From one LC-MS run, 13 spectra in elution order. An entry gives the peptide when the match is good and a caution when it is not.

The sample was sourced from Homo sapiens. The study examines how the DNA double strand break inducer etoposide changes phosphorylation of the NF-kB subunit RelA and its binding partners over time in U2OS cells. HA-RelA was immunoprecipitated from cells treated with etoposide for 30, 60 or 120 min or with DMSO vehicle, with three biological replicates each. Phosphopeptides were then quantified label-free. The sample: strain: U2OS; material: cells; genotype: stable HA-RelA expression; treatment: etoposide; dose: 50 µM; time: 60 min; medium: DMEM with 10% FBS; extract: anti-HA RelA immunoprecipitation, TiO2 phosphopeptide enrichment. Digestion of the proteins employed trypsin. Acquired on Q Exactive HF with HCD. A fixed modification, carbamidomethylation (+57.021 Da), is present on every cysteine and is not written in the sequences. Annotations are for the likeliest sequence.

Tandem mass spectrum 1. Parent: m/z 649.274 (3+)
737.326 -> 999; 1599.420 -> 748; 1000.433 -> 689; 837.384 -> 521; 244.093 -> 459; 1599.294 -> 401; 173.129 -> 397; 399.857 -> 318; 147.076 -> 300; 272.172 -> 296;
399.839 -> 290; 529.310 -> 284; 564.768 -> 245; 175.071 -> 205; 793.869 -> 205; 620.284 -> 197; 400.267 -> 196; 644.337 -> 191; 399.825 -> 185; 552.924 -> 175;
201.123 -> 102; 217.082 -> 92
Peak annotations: y2 (272.172), y3 (400.267), y4 (529.310), y5 (644.337), b2 (175.071), y9-H3PO4 (1000.433), y10-H3PO4++ (564.768), y13-H3PO4++ (737.326), y14-H3PO4++ (793.869), y15-H3PO4++ (837.384), b3-H2O (244.093), a2 (147.076), internal SI-CO (173.129), internal SI (201.123), internal SE (217.082)
Top hit: SSSISEEKGDS[Phospho]DDEKPR (confidence 99%)

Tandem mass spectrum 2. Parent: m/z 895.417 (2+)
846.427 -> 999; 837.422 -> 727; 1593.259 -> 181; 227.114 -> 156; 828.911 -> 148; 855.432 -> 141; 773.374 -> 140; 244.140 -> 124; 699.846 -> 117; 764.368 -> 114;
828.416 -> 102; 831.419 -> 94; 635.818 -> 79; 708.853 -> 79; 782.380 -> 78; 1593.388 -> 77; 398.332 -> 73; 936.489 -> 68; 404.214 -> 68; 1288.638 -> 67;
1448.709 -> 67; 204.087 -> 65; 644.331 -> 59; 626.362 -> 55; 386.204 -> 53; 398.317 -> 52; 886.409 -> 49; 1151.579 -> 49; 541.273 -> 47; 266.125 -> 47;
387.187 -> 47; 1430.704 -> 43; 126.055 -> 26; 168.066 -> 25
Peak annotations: y3 (404.214), y4 (541.273), b2 (244.140), b6 (626.362), y3-H2O (386.204), y3-NH3 (387.187), y14-H3PO4 (1448.709), b2-NH3 (227.114), b10-H3PO4 (936.489), b12-H3PO4 (1151.579), b13-H3PO4 (1288.638), b14-H3PO4++ (708.853), b15-H3PO4++ (773.374), p-H3PO4++ (846.427), p-H2O++ (886.409), internal HQ (266.125)
Top hit: SRPLATGPSS[Phospho]QSHQEK (confidence 40%) or SRPLATGPS[Phospho]SQSHQEK (confidence 30%) or SRPLATGPSSQS[Phospho]HQEK (confidence 15%)
The fragments leave the site open.

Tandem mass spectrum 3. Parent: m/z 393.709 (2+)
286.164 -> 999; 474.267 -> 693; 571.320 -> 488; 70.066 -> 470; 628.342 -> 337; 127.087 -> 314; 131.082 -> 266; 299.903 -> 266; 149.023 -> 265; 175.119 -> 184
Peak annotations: y1 (175.119), y4 (474.267), y5 (571.320), y5++ (286.164), y6 (628.342), a2 (131.082), immonium P (70.066)
Top hit: ASGPGLER (confidence 85%)

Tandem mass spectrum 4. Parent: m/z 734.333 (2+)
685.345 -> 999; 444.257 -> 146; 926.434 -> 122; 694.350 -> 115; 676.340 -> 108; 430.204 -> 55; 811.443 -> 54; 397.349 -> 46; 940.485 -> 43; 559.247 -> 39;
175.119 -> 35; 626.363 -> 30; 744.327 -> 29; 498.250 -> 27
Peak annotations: y1 (175.119), y4 (444.257), b4 (430.204), b5 (559.247), b7 (744.327), y6-H3PO4 (626.363), y8-H3PO4 (811.443), y9-H3PO4 (940.485), b9-H3PO4 (926.434), p-H3PO4++ (685.345)
Top hit: ARSDEGQLS[Phospho]PATR (confidence 90%)

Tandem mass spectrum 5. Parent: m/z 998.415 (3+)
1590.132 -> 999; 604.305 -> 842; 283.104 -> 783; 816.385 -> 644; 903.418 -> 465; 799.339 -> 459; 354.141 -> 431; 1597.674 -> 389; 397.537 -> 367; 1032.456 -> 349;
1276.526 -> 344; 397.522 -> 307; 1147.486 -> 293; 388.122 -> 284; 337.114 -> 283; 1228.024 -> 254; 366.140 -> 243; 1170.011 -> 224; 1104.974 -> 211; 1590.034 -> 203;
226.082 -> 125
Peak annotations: y6 (604.305), y8 (816.385), y9 (903.418), y10 (1032.456), y11 (1147.486), y12 (1276.526), y15 (1597.674), y15++ (799.339), y21++ (1170.011), b2 (226.082), b3 (283.104), b4 (354.141), b4-NH3 (337.114)
Top hit: [Gln->pyro-Glu]-QNGAGEDNQQENKPSHEDESPDGAVSDR (confidence 90%)

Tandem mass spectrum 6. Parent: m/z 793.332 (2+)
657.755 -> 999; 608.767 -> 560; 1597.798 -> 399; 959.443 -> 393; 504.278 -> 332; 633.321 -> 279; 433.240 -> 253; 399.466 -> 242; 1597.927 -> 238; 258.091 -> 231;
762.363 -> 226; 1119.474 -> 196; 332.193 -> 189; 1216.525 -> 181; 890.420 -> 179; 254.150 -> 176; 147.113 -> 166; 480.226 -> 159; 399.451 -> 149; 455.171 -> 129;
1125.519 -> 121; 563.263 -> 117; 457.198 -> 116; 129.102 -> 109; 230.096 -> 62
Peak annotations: y1 (147.113), y4 (332.193), y5 (433.240), y6 (504.278), y7 (633.321), y8 (762.363), y9 (890.420), y12++ (657.755), y1-H2O (129.102), y10-H3PO4 (959.443), y10-H3PO4++ (480.226), y11-H3PO4 (1119.474), y12-H3PO4 (1216.525), y12-H3PO4++ (608.767), b3-H2O (254.150), internal PC-CO (230.096), internal PC (258.091)
Top hit: ASLPCS[Phospho]QEEATGGAK (confidence 99%)

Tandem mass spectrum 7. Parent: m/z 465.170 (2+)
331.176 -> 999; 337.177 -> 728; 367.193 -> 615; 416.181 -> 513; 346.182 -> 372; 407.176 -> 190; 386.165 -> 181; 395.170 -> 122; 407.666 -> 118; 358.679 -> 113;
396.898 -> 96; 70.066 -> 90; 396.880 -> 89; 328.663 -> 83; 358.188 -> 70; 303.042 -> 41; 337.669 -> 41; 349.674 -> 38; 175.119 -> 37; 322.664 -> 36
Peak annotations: no assignments
Top hit: unassigned

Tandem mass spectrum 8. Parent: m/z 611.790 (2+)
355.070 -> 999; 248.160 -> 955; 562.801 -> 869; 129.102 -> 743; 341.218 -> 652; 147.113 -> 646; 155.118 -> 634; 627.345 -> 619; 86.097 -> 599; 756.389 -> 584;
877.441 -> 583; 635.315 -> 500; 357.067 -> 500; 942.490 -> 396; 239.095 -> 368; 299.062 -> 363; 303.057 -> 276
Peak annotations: y1 (147.113), y2 (248.160), y5 (627.345), y6 (756.389), y8 (942.490), y1-H2O (129.102), b6-H3PO4 (635.315), b8-H3PO4 (877.441), p-H3PO4++ (562.801), immonium L/I (86.097)
Top hit: S[Phospho]LSVEHLETK (confidence 99%)

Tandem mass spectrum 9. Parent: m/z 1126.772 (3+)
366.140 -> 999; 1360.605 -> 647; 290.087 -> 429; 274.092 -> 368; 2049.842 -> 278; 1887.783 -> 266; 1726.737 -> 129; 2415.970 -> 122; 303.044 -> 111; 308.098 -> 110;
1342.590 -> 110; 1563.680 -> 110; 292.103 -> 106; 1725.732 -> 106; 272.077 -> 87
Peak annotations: no assignments
Top hit: unidentified

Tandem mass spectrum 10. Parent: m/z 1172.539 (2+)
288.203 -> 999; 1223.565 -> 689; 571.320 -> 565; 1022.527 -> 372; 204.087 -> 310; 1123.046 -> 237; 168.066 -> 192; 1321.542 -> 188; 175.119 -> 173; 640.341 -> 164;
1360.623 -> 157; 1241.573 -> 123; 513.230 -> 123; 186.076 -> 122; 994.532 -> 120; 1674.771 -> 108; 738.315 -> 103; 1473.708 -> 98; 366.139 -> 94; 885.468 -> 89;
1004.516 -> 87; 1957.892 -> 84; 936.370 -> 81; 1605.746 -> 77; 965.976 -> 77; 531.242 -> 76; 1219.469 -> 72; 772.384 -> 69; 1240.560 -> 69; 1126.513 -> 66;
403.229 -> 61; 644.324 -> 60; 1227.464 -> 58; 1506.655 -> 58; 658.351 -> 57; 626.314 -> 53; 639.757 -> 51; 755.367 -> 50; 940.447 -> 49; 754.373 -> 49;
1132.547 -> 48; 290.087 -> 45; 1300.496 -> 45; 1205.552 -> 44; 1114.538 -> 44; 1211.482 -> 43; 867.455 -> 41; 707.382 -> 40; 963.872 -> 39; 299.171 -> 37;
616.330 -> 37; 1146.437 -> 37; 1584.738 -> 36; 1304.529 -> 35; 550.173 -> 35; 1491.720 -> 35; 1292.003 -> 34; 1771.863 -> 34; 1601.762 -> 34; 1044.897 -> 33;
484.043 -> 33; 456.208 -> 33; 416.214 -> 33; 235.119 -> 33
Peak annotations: no assignments
Top hit: no peptide assigned

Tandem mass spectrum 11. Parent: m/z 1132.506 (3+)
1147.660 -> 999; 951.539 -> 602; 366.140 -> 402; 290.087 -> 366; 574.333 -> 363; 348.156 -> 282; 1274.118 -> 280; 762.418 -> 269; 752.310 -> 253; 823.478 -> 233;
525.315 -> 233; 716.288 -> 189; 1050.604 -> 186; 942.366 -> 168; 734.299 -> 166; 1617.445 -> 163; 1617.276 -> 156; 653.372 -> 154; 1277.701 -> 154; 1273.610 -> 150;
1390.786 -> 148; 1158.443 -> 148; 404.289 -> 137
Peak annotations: y4 (525.315), y5 (653.372), y7 (823.478), y9 (951.539), y10 (1050.604), y11 (1147.660), y11++ (574.333), b3 (348.156), b7 (752.310), y24-H3PO4++ (1273.610), b7-H2O (734.299), y24-H3PO4++ isotope (1274.118)
Top hit: SPYSSTEPLCS[Phospho]PSESDSDLEPVGAGIQHLQK (confidence 50%) or SPYSSTEPLCSPSESDS[Phospho]DLEPVGAGIQHLQK (confidence 15%) or SPYSSTEPLCSPSES[Phospho]DSDLEPVGAGIQHLQK (confidence 15%) or SPYSSTEPLCSPS[Phospho]ESDSDLEPVGAGIQHLQK (confidence 10%)
The fragments leave the site open.

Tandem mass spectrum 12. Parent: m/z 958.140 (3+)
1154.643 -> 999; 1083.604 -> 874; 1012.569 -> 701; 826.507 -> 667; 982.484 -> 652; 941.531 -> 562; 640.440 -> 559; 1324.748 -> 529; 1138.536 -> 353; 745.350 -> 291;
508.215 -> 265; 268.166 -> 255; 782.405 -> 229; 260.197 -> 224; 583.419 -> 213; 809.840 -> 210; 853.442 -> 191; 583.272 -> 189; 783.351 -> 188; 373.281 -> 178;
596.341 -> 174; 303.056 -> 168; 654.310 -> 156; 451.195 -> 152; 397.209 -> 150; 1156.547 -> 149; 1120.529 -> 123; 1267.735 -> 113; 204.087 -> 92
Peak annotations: y2 (260.197), y3 (373.281), y5 (583.419), y6 (640.440), y8 (826.507), y9 (941.531), y10 (1012.569), y11 (1083.604), y12 (1154.643), y13 (1267.735), y14 (1324.748), b6 (596.341), b8 (782.405), b9 (853.442), b10 (982.484), b12-H3PO4 (1138.536), internal PAV (268.166), internal PAVE (397.209), internal PAVEAD (583.272)
Top hit: KAPAVEADAESS[Phospho]PSQGLAAADGEGPLLLK (confidence 45%) or KAPAVEADAESSPS[Phospho]QGLAAADGEGPLLLK (confidence 40%) or KAPAVEADAES[Phospho]SPSQGLAAADGEGPLLLK (confidence 10%)
The fragments leave the site open.

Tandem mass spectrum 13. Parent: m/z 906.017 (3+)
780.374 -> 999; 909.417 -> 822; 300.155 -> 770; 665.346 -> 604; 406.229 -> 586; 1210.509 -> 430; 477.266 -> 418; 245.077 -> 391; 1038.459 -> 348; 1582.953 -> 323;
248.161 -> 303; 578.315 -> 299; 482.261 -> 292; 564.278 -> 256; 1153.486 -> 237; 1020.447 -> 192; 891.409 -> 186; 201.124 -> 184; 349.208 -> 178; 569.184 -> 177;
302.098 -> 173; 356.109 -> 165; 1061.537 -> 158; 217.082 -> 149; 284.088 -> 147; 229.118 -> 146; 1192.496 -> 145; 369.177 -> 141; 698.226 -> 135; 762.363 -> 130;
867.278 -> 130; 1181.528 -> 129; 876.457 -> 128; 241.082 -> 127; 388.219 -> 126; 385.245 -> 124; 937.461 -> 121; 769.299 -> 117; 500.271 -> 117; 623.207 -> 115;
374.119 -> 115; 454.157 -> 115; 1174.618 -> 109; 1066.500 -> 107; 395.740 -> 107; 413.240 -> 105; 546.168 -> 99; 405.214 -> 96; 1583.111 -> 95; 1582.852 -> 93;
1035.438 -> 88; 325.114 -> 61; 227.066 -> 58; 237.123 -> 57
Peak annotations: y2 (248.161), y3 (349.208), y4 (406.229), y5 (477.266), y6 (578.315), y7 (665.346), y8 (780.374), y9 (909.417), y10 (1038.459), y11 (1153.486), y12 (1210.509), b3 (300.155), b4 (413.240), b5 (500.271), y4-H2O (388.219), y8-H2O (762.363), y9-H2O (891.409), y10-H2O (1020.447), y12-H2O (1192.496), b5-H2O (482.261), b10-H3PO4 (1035.438), a4 (385.245), internal IS (201.124), internal ED-CO (217.082), internal ED-H2O (227.066), internal LD (229.118), internal ED (245.077), internal DEG-H2O (284.088), internal DEG (302.098), internal EED-H2O (356.109), internal EED (374.119)
Top hit: ALDISLS[Phospho]S[Phospho]GEEDEGDEEDSTAGTTK (confidence 85%) or ALDIS[Phospho]LS[Phospho]SGEEDEGDEEDSTAGTTK (confidence 5%) or ALDIS[Phospho]LSS[Phospho]GEEDEGDEEDSTAGTTK (confidence 5%)
The fragments leave the site open.